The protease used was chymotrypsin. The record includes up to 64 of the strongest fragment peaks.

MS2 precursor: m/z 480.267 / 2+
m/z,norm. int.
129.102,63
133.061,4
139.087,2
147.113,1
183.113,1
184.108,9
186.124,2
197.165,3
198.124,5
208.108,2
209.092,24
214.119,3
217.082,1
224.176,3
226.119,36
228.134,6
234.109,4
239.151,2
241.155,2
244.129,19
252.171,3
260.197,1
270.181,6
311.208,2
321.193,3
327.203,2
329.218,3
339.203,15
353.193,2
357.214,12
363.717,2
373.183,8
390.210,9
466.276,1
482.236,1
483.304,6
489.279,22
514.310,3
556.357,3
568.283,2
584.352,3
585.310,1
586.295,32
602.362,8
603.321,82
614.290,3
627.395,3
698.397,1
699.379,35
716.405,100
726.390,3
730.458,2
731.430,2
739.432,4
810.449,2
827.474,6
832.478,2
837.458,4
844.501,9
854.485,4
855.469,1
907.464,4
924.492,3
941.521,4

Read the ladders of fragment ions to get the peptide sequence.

The 2+ precursor ion, m/z 480.267, has neutral mass 958.519 Da.

Reading from the C-terminal end, the y series starts at water plus a proton (19.018):
y1 133.061: +114.043 = N
y2 234.109: +101.048 = T
y3 390.210: +156.101 = R
y4 489.279: +99.069 = V
y5 603.321: +114.042 = N
y6 716.405: +113.084 = L/I
y7 844.501: +128.096 = K
Spacing between the final y ion and MH+: 115.03 = D

b ladder (N-terminus first), start = proton (1.007):
b2 244.129: +243.122 = possibly D + K, or R + S
b3 357.214: +113.085 = L/I
b? 827.474: +470.260 = a stretch of undetermined residues
(MH+ - H2O) less the final b ion: 114.04 = N

The match is DKLNVRTN (calculated mass 958.520 Da). The ladders do not distinguish L from I.

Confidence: 0.99
Fragment annotation: y1 = 133.061, internal NV-CO = 186.124, internal NV = 214.119, y2-NH3 = 217.082, b2-H2O = 226.119, internal LN = 228.134, y2 = 234.109, b2 = 244.129, internal LNV = 327.203, a3 = 329.218, b3-H2O = 339.203, b3 = 357.214, b6²⁺ = 363.717, y3-NH3 = 373.183, y3 = 390.210, internal LNVR = 483.304, y4 = 489.279, y5-H2O = 585.310, y5-NH3 = 586.295, y5 = 603.321, y6-H2O = 698.397, y6-NH3 = 699.379, y6 = 716.405, b7-NH3 = 810.449, b7 = 827.474, y7 = 844.501